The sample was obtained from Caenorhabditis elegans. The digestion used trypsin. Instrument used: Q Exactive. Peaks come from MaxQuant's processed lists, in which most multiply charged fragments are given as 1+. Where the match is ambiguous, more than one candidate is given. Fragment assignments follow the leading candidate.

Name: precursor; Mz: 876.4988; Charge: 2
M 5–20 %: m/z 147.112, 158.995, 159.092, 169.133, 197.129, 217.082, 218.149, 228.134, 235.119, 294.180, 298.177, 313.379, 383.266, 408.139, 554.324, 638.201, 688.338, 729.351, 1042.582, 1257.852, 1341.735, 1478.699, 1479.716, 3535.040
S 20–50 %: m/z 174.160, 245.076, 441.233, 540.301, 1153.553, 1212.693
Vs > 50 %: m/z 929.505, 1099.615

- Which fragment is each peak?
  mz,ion
1099.615,y11
929.505,y9
441.233,int PTLE
540.301,b5
1212.693,y12
218.149,y2
197.129,b2
1042.582,y10
1341.735,y13
169.133,a2
298.177,b3
228.134,int NL
147.112,y1

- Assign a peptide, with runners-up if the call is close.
    VPTLEIGIGAQNLIDAK	99%

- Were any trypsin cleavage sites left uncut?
  Missed cleavages: none.

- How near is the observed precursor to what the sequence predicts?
  That is an error of +0.1 ppm, since the calculated m/z is 876.4987.

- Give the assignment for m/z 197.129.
  m/z 197.129, ion b2, the first 2 residues (VP), charge 1+.

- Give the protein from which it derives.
  Eukaryotic translation initiation factor 2 subunit 2 (eif-2beta, Q21230), residues 65 to 81.